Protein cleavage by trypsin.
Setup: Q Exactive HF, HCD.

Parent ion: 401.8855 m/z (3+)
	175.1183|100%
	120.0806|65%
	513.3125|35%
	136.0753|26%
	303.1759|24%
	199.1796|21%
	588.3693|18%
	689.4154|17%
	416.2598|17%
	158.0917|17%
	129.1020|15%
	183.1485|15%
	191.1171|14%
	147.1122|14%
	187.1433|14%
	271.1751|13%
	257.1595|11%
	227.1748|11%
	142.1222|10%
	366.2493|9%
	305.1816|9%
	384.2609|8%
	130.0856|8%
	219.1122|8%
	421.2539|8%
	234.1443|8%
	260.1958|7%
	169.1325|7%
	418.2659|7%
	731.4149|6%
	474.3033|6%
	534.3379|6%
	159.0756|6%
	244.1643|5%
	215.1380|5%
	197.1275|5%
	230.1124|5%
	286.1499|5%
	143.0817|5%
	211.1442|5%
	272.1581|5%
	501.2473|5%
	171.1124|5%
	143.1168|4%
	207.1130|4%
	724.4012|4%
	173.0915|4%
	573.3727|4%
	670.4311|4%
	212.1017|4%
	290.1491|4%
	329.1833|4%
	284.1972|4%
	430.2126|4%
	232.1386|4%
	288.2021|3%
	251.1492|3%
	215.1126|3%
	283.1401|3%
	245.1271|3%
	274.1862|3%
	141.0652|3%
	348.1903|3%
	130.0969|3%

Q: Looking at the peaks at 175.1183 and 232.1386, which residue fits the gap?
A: Gap 57.0203: glycine (G), residue mass 57.0215.

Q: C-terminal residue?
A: R = arginine.

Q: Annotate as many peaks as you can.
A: 175.1183 = y1 +R, 232.1386 = y2 +G, 303.1759 = y3 +A, 416.2598 = y4 +I, 513.3125 = y5 +P, 257.1595 = y5^2, 329.1833 = y11^3, 219.1122 = b2 +FA, 290.1491 = b3 +A, 158.0917 = y1-NH3, 215.1126 = y2-NH3, 286.1499 = y3-NH3, 724.4012 = y8-H2O, 501.2473 = b6-H2O, 191.1171 = a2, 141.0652 = internal TG-H2O, 143.0817 = internal AA, 159.0756 = internal TG, 173.0915 = internal AT, 183.1485 = internal PI-CO, 211.1442 = internal PI, 212.1017 = internal ATG-H2O, 230.1124 = internal ATG, 120.0806 = immonium F

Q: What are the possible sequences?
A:
* FAAATGATPIAGR | 99%